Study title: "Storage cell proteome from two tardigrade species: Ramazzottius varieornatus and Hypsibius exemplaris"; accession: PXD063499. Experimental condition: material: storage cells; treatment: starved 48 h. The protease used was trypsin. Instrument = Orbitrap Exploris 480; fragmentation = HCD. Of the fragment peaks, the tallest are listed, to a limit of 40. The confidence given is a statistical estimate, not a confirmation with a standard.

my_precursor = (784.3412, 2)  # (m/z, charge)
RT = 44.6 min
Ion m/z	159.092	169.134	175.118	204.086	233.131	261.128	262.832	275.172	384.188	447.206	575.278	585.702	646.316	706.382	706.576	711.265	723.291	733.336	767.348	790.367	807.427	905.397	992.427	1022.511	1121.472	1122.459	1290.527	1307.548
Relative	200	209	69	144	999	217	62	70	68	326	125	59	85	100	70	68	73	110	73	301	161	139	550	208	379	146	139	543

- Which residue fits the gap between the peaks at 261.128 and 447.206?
  gap=186.078; residue=tryptophan (W); residue mass=186.079

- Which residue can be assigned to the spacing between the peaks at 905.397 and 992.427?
  For a gap of 87.030, the match is serine (S), with residue mass 87.032.

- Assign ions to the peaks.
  {"275.172": "y2 +QK", "575.278": "y5 +GNE", "646.316": "y6 +A", "790.367": "y8 +GS", "905.397": "y9 +D", "992.427": "y10 +S", "1121.472": "y11 +E", "1307.548": "y12 +W", "261.128": "b2 +M(ox)I", "447.206": "b3 +W", "1290.527": "y12-NH3", "233.131": "a2", "159.092": "Imm-W"}

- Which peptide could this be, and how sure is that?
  {"M(ox)IWESDGSAGNEQK": "99%"}

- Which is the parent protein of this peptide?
  peptidyl-tRNA hydrolase (RvY_05191-1, A0A1D1V418, Ramazzottius varieornatus), residues 116 to 129.

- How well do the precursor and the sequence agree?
  The calculated m/z equals 784.3383; accordingly, the error equals +3.7 ppm.

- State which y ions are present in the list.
  y2, y5, y6, y8, y9, y10, y11 and y12.

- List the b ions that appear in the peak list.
  b2 and b3.